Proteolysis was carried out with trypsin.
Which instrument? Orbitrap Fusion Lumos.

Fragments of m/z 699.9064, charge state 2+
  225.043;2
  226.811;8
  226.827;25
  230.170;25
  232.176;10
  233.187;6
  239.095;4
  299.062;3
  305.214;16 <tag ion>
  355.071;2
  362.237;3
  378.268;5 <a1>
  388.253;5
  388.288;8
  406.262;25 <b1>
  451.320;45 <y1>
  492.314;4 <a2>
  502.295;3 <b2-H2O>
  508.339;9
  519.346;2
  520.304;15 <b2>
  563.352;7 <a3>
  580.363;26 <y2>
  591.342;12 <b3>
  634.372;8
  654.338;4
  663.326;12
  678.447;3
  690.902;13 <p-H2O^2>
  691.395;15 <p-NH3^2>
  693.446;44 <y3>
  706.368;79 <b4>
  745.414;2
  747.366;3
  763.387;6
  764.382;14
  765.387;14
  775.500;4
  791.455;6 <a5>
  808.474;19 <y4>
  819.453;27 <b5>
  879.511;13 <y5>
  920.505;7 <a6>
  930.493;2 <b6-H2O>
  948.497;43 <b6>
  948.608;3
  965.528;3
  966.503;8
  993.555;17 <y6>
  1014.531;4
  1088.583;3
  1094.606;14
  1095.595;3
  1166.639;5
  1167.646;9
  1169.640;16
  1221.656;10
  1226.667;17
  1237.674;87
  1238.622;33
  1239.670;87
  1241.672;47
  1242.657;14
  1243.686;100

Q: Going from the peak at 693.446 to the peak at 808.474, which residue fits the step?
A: A difference of 115.028 is observed; it matches aspartate (D), residue mass 115.027.

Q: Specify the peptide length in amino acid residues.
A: 7 amino acid residues.

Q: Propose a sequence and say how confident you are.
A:
- [TMTpro]-TNADLEK[TMTpro], 0.99